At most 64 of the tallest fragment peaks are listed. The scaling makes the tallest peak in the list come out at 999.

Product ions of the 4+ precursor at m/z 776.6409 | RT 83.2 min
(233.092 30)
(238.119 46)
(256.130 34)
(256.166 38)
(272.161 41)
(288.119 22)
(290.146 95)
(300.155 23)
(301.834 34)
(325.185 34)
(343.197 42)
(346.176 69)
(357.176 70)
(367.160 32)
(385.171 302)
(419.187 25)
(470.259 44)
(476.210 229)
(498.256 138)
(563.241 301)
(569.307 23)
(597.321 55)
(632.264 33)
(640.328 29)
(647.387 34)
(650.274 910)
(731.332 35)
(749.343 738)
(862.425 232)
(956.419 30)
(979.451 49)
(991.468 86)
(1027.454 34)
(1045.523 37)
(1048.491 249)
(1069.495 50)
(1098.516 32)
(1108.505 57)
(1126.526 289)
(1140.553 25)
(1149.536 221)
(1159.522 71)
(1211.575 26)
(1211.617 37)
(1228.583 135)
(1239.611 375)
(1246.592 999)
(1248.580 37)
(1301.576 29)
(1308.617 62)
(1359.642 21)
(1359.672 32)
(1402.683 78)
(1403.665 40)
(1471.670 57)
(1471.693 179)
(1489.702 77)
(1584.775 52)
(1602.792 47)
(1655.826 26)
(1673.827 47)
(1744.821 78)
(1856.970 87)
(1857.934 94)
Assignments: y12 1246.592, y6 650.274, y7 749.343, b12 1239.611, internal PTGE 385.171, y5 563.241, b11 1126.526, y10 1048.491, y8 862.425, y4 476.210, y11 1149.536, b14-H2O 1471.693, internal PTGEI 498.256, y12-H2O 1228.583, y2 290.146, b18 1857.934, y9 991.468, b13 1402.683, b14 1489.702, internal PTGEIV 597.321, b15-H2O 1584.775, b10 979.451, b16 1673.827, b15 1602.792, internal PTG-H2O 238.119, internal SLAA 343.197, internal SLA 272.161, internal LAA 256.166, a12 1211.617, y7-H2O 731.332, internal PTG 256.130, y6-H2O 632.264, y13 1359.672, b16-H2O 1655.826, y3 419.187, internal GEI 300.155, internal TGE 288.119
Suggested sequence: AVGNLQGHDSFIYSLAALPTGEIVSSGEDR
Reliability: 99%
PTMs: none
Matched intensity: 85%
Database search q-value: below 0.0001
Source protein: Uncharacterized protein (SMACR_01567, A0A8S9A1I9)
Measured neutral mass: 3102.534 Da

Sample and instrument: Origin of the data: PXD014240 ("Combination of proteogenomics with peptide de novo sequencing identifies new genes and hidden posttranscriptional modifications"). This one is from Sordaria macrospora. The digesting enzyme was trypsin.